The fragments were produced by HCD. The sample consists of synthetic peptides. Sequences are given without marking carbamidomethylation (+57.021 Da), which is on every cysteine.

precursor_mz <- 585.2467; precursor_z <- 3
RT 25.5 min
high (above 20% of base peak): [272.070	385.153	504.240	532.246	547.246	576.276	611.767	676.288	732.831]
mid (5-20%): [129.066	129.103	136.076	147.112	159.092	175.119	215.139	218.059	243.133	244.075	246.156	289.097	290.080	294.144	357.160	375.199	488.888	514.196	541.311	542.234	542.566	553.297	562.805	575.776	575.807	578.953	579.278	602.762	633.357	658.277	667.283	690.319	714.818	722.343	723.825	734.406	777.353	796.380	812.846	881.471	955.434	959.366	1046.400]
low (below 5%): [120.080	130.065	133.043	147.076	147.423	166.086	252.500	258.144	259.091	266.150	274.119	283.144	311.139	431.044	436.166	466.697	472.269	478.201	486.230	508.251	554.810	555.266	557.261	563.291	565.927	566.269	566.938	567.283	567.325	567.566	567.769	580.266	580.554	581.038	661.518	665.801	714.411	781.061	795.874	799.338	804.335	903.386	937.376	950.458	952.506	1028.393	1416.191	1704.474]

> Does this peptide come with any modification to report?
No.

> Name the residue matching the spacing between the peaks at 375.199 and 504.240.
The difference is 129.041, which corresponds to glutamate (E), residue mass 129.043.

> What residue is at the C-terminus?
R (arginine).

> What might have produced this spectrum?
ECLEERCSWEEAR (99%)

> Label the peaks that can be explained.
y1 175.119, y2 246.156, y3 375.199, y4 504.240, y5 690.319, y6 777.353, y7 937.376, y8(2+) 547.246, y9(2+) 611.767, y10(2+) 676.288, y11(2+) 732.831, y11(3+) 488.888, y12(2+) 812.846, y12(3+) 542.234, b2 290.080, y4-18 486.230, y9-18(2+) 602.762, y10-18(2+) 667.283, y11-18(2+) 723.825, y12-17(2+) 804.335, b2-18 272.070, b3-18 385.153, b4-18 514.196, b6-18 799.338, b7-18 959.366, b8-18 1046.400, LE-28 internal 215.139, LE internal 243.133, EE internal 259.091, SW internal 274.119, imm(C(cam)) 133.043, imm(W) 159.092, y12(3+)+i 542.566